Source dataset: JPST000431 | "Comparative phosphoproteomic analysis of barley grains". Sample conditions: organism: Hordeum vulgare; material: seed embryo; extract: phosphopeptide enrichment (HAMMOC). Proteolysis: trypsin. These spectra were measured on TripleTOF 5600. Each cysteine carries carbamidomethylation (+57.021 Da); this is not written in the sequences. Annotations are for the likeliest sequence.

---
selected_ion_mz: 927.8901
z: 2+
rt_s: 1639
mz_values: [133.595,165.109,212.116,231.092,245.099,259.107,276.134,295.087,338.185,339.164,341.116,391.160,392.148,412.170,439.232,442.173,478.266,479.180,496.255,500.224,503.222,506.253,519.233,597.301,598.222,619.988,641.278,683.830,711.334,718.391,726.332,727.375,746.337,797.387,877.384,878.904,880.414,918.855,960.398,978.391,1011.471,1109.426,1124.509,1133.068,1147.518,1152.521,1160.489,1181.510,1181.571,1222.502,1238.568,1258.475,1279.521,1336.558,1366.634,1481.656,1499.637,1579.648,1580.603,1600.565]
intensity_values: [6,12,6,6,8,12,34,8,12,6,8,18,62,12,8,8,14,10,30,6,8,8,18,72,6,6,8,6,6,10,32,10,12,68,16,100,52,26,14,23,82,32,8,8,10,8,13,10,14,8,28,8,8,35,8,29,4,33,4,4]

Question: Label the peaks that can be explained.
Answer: y2 = 338.19 | y3 = 439.23 | y4 = 496.26 | y5 = 597.30 | y6 = 726.33 | y7 = 797.39 | y8 = 978.39 | y9 = 1109.43 | y10 = 1222.50 | y11 = 1279.52 | y12 = 1336.56 | y14 = 1579.65 | b2 = 276.13 | b3 = 391.16 | b7 = 746.34 | b8 = 877.38 | b11 = 1258.48 | y8-H3PO4 = 880.41 | y8-H2O = 960.40 | y9-H3PO4 = 1011.47 | y11-H3PO4 = 1181.57 | y12-H3PO4 = 1238.57 | y13-H3PO4 = 1366.63 | y13-H3PO4^2+ = 683.83 | y14-H3PO4 = 1481.66 | b2-NH3 = 259.11 | b11-H3PO4 = 1160.49 | prec-H3PO4^2+ = 878.90

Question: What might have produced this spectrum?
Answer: FQDQGGIMT[+79.9663]AETGTYR - secure

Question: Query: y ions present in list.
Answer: y2, y3, y4, y5, y6, y7, y8, y9, y10, y11, y12 and y14.